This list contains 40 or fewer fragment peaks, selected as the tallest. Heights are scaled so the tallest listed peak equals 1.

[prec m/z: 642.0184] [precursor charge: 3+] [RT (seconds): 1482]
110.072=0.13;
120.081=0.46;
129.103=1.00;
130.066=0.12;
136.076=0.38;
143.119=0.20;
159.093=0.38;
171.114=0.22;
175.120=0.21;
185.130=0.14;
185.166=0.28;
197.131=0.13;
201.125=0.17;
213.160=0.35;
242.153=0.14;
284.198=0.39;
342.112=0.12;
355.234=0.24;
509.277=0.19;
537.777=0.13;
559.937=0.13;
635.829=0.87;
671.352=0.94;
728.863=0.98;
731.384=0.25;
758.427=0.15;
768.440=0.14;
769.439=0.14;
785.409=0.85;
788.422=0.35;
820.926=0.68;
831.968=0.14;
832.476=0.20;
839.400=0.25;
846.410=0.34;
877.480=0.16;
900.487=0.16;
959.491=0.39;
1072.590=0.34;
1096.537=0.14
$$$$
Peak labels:
a2	143.119
b2	171.114
y1	175.120
LA internal	185.130
PV internal	197.131
b3	284.198
b4	355.234
y11(2+)	537.777
y13(2+)	635.829
y14(2+)	671.352
y15(2+)	728.863
y7	758.427
y16(2+)	785.409
y17(2+)	820.926
y18(2+)	877.480
Assignment: GLLALDAPVSGGDVGAREAR (fairly confident, 90%)
PTMs: none
Molecular formula: C81H138N26O28
Mass error: +8.3 ppm
Intensity explained: 48%
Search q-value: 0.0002
Organism: Acididesulfobacillus acetoxydans
Order not shown by the fragments: G1-L2, P8-V9, S10-D13, V14-A19

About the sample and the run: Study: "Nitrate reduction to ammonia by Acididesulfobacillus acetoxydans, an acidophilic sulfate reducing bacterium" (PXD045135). Sample: Acididesulfobacillus acetoxydans. Recorded for this sample: strain: DSM 29876; material: cells; medium: anoxic basal medium with glycerol and yeast extract; time: mid-exponential phase; treatment: sulfate as electron acceptor (20 mM sulfate). Digestion enzyme: trypsin. The fragmentation method was HCD, and the measurements were made on Orbitrap Exploris 480.